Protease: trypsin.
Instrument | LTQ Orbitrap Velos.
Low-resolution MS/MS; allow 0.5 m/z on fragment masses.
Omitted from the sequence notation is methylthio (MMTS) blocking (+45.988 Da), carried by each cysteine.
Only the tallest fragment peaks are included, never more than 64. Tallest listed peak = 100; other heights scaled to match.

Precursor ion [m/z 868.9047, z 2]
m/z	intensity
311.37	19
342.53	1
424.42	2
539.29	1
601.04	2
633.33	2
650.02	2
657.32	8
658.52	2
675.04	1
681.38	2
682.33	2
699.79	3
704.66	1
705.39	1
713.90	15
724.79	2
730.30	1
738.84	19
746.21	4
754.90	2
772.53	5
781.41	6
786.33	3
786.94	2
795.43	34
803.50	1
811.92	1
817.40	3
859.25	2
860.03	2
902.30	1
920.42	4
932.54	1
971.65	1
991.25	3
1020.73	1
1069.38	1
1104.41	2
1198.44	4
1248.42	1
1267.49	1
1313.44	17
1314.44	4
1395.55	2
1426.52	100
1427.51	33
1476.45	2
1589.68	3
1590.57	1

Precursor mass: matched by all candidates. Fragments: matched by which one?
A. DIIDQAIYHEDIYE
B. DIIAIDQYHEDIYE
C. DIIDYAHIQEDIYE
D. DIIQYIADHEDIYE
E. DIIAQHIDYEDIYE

Option: D; peptide: DIIQYIADHEDIYE. The b and y ion matches total 15 for A, 15 for B, 14 for C, 22 for D and 14 for E.

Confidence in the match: firm
Fragment matches:
b12	1426.52
b13^2+	795.43
b12 13C	1427.51
y2	311.37
b11	1313.44
b12^2+	713.90
b11^2+	657.32
b11 13C	1314.44
b6	746.21
y7	920.42
b10	1198.44
b7	817.40
y8	991.25
b13	1589.68
y9	1104.41
precursor-H2O^2+	860.03
b13 13C	1590.57